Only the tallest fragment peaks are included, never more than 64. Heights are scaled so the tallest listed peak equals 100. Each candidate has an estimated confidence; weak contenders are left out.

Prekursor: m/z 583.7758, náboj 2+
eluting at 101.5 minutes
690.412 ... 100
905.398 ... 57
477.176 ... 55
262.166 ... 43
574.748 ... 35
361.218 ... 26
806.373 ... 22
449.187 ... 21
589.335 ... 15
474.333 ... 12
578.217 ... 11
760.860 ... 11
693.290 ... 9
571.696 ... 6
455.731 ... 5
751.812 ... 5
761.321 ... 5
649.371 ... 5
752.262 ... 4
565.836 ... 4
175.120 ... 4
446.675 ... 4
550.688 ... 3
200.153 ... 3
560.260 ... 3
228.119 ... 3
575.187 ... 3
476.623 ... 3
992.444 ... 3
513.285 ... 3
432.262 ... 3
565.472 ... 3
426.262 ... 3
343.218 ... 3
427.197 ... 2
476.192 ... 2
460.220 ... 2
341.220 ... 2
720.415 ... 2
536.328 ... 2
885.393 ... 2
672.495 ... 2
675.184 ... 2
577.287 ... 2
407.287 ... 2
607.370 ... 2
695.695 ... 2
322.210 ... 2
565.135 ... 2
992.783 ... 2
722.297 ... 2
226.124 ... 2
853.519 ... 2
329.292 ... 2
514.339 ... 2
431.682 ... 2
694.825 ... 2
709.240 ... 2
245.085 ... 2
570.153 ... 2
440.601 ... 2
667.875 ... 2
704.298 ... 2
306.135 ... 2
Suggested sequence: C(pyrocam)IGYTDLVSR (35%)
Peak identities:
690.412 ... 100 (?)
905.398 ... 57 (b8)
477.176 ... 55 (b4)
262.166 ... 43 (?)
574.748 ... 35 (p-H2O++)
361.218 ... 26 (y3)
806.373 ... 22 (?)
449.187 ... 21 (a4)
589.335 ... 15 (y5)
474.333 ... 12 (?)
578.217 ... 11 (b5)
760.860 ... 11 (?)
693.290 ... 9 (?)
571.696 ... 6 (?)
455.731 ... 5 (y8++)
751.812 ... 5 (?)
761.321 ... 5 (?)
649.371 ... 5 (?)
752.262 ... 4 (?)
565.836 ... 4 (?)
175.120 ... 4 (y1)
446.675 ... 4 (?)
550.688 ... 3 (?)
200.153 ... 3 (?)
560.260 ... 3 (?)
228.119 ... 3 (?)
575.187 ... 3 (?)
476.623 ... 3 (?)
992.444 ... 3 (b9)
513.285 ... 3 (?)
432.262 ... 3 (?)
565.472 ... 3 (?)
426.262 ... 3 (?)
343.218 ... 3 (y3-H2O)
427.197 ... 2 (?)
476.192 ... 2 (?)
460.220 ... 2 (?)
341.220 ... 2 (?)
720.415 ... 2 (?)
536.328 ... 2 (?)
885.393 ... 2 (?)
672.495 ... 2 (?)
675.184 ... 2 (?)
577.287 ... 2 (?)
407.287 ... 2 (?)
607.370 ... 2 (?)
695.695 ... 2 (?)
322.210 ... 2 (?)
565.135 ... 2 (?)
992.783 ... 2 (?)
722.297 ... 2 (?)
226.124 ... 2 (?)
853.519 ... 2 (?)
329.292 ... 2 (?)
514.339 ... 2 (?)
431.682 ... 2 (?)
694.825 ... 2 (?)
709.240 ... 2 (?)
245.085 ... 2 (?)
570.153 ... 2 (?)
440.601 ... 2 (?)
667.875 ... 2 (?)
704.298 ... 2 (?)
306.135 ... 2 (?)

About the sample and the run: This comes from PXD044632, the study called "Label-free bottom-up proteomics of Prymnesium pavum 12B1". The origin of the sample is Prymnesium parvum. Experimental condition: strain: 12B1; material: lyophilized cell pellet; extract: tryptic peptides (urea/SDS lysate). Digestion of the proteins employed trypsin. Mass spectrometer: Orbitrap Fusion. Fragmentation method: CID.